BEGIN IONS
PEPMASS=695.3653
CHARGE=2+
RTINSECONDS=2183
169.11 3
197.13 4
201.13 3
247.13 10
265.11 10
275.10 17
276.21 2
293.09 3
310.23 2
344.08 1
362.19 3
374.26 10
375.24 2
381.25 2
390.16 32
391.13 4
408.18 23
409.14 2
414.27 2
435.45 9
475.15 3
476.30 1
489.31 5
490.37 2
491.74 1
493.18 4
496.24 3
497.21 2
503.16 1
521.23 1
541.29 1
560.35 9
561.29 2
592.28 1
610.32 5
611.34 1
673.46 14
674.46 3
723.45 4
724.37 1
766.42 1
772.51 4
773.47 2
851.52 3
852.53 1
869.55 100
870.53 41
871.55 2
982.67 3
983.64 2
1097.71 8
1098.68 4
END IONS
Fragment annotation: y9 (869.55), y9 isotope (870.53), b3-H2O (390.16), b3 (408.18), b2-H2O (275.10), y7 (673.46), y4 (374.26), a2 (265.11), y6 (560.35), y9^2+ (435.45), y11 (1097.71), y5 (489.31), y8 (772.51), y11 isotope (1098.68), a4 (493.18), y10 (982.67), b2 (293.09), y9-H2O (851.52), y7 isotope (674.46), b3 isotope (409.14), y8 isotope (773.47), y10 isotope (983.64), y4 isotope (375.24), y6 isotope (561.29), y5 isotope (490.37), b4 (521.23)
Putative IDs:
1. EYDIPVIADGGIK (confident)
Formula: C63H100N14O21 | Theoretical neutral mass: 1388.7187 Da | Explained intensity: 83% | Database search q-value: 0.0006 | Precursor neutral mass: 1388.716 Da

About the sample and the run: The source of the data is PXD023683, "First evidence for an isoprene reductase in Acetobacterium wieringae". Pooled cell aggregates bead-beaten, 30 kDa filter washed, FASP with DTT/iodoacetamide and trypsin; nanoLC C18 30 min gradient, Orbitrap Fusion Lumos positive ESI data-dependent acquisition, label-free. Experimental condition: organism: enrichment culture (Acetobacterium wieringae and Comamonas sp.); material: cells; medium: H2/bicarbonate minimal medium; treatment: no isoprene; time: 10 days. Digestion: trypsin. Data were collected with HCD fragmentation on Orbitrap Fusion Lumos. Fragment m/z values are accurate only to about 0.5.